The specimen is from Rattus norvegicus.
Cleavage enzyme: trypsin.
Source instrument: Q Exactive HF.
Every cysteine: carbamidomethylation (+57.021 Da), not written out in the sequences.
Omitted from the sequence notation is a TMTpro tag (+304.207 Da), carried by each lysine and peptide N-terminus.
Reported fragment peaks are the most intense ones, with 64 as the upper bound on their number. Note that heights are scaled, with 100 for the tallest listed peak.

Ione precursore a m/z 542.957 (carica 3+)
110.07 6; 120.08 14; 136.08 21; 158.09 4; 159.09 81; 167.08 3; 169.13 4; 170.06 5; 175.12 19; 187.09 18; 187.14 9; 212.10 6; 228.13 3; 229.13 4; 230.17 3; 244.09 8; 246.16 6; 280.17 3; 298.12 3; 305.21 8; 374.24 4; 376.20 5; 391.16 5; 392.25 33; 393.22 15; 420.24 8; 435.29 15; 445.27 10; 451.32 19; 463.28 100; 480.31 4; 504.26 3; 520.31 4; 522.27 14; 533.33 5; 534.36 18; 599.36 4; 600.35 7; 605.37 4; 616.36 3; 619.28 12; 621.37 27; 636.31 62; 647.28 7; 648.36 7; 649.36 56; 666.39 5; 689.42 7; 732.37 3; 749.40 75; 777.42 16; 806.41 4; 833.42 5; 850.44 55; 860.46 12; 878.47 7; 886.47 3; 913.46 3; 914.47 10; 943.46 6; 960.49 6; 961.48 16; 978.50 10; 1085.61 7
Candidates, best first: {"SAWQTLNEFAR": 0.99}
PTMs: only the fixed ones
Elemental formula: C67[13C]7H112N18[15N]2O21
Calculated monoisotopic mass: 1625.8486 Da
Explained intensity: 76%
Cleavages seen: 10 of 10
Organism: Rattus norvegicus
Neutral mass: 1625.849 Da
Order not fixed by the main ion series: none
Explained peaks: 120.08 [immonium F], 158.09 [y1-17], 159.09 [immonium W], 175.12 [y1], 228.13 [int(LN)], 229.13 [y2-17], 244.09 [int(NE)], 246.16 [y2], 305.21 [whole tag], 376.20 [y3-17], 391.16 [int(NEF)], 392.25 [b1], 393.22 [y3], 435.29 [a2], 445.27 [b2-18], 463.28 [b2], 504.26 [y4-18], 522.27 [y4], 619.28 [y5-17], 621.37 [a3], 636.31 [y5], 649.36 [b3], 732.37 [y6-17], 749.40 [y6], 777.42 [b4], 833.42 [y7-17], 850.44 [y7], 860.46 [b5-18], 878.47 [b5], 960.49 [y8-18], 961.48 [y8-17], 978.50 [y8]